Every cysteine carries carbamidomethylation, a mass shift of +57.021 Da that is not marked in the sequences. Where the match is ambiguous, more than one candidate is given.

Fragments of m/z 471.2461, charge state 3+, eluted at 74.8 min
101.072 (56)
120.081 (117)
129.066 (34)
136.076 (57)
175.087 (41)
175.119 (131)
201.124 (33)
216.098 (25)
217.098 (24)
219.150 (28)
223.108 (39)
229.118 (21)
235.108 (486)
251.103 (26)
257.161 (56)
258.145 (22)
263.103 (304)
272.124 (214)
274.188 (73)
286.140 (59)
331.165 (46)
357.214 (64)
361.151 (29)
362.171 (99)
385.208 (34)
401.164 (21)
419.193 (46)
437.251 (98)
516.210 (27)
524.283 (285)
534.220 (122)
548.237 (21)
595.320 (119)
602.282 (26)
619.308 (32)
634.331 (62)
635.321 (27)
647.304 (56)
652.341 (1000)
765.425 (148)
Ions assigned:
GA-28 internal 101.07
immonium F 120.08
GA internal 129.07
immonium Y 136.08
y1 175.12
DI-28 internal 201.12
GAS internal 216.10
SY-28 internal 223.11
DI internal 229.12
a2 235.11
SY internal 251.10
y2-17 257.16
b2 263.10
VGD internal 272.12
y2 274.19
GDI internal 286.14
b3 362.17
VGDI internal 385.21
b4 419.19
y3 437.25
b5-18 516.21
y4 524.28
b5 534.22
y5 595.32
a6 619.31
y6-18 634.33
y6-17 635.32
b6 647.30
y6 652.34
y7 765.43
First choice: DFVGDIIGASYVR
Chance of being right: 99%
Runners-up: none close
Precursor error: +1.5 ppm | Intensity explained: 92% | Backbone bonds with an ion: 11 of 12 | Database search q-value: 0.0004 | Neutral mass: 1410.716 Da

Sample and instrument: The analysed material came from Actinia fragacea. Recorded for this sample: extract: SDT buffer protein extract, trypsin digest. Protein cleavage by trypsin. Spectra were recorded on Q Exactive HF using HCD fragmentation.